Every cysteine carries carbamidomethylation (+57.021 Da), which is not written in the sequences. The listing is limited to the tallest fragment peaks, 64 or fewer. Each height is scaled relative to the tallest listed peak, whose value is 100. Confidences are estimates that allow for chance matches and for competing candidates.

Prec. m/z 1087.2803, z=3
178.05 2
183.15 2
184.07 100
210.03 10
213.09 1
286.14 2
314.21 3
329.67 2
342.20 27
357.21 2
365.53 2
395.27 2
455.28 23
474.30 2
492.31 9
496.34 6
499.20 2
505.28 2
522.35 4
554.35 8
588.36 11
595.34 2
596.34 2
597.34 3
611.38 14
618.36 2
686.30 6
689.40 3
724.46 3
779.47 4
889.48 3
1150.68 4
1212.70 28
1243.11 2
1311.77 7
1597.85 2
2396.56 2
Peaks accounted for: 505.28 is y5 | 618.36 is y6 | 689.40 is y7 | 889.48 is y9 | 1212.70 is y12 | 1311.77 is y13 | 342.20 is b3 | 455.28 is b4 | 554.35 is b5 | 611.38 is b6 | 724.46 is b7 | 1150.68 is b11 | 314.21 is a3 | 213.09 is internal PD | 286.14 is internal LGD | 395.27 is internal PLIA | 595.34 is internal PLIAEA
Top candidate: (+27.99)-SLILVGLAQNLPDSTLGDLVPLIAEALAMGVK - possible

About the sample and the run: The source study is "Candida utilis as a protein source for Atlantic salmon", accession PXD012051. Sample species: Salmo salar. The sample: material: blood plasma. Cleaved with trypsin. Source instrument: Q Exactive.